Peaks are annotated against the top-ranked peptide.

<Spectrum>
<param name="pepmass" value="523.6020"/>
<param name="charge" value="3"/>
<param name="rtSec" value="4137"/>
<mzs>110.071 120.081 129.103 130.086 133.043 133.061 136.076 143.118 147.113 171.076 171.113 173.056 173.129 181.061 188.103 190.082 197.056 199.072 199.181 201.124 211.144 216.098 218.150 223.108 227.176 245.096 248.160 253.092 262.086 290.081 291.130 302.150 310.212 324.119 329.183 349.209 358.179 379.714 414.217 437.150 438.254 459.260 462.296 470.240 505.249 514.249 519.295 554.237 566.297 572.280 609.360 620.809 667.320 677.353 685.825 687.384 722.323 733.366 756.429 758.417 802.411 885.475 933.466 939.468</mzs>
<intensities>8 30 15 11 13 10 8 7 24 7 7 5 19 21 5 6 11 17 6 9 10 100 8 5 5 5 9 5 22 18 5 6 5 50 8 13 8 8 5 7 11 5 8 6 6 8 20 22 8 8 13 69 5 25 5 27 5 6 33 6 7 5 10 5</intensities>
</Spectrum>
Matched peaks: 216.098 b2 | 620.809 y12(2+) | 120.081 imm(F) | 687.384 y7 | 677.353 y13(2+) | 147.113 y1 | 554.237 internal PGFHD | 519.295 y5 | 199.072 b2-NH3 | 129.103 y1-H2O | 130.086 y1-NH3 | 211.144 internal LP | 201.124 y2-NH3 | 329.183 b3 | 218.150 y2 | 572.280 y11(2+) | 110.071 imm(H) | 802.411 y8 | 470.240 y9(2+) | 302.150 internal PGF | 253.092 internal HD | 188.103 a2 | 667.320 b13-H2O(2+) | 939.468 y9
Possible peptides:
1. SQLPGFHDPAPGFAK (confidence 0.99)
Modified residues: none; Chemical formula: C73H105N19O20; Monoisotopic mass: 1567.7783 Da; Explained intensity: 52%; Cleavages seen: 9 of 14; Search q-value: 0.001; Protein: Dnj-9 (WBGene00274627, A0A2A6CVE8); Residues the ladder does not order: S1-Q2, G5-F6, P9-A10, P11-F13

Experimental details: Species listed for the study: Caenorhabditis briggsae and Pristionchus pacificus. The sample: material: whole animals (gravid adults); genotype: wild type; treatment: IgG control (rabbit IgG); time: adult; extract: immunoprecipitation. The peptides come from proteins digested with trypsin. These are HCD spectra acquired on Q Exactive Plus.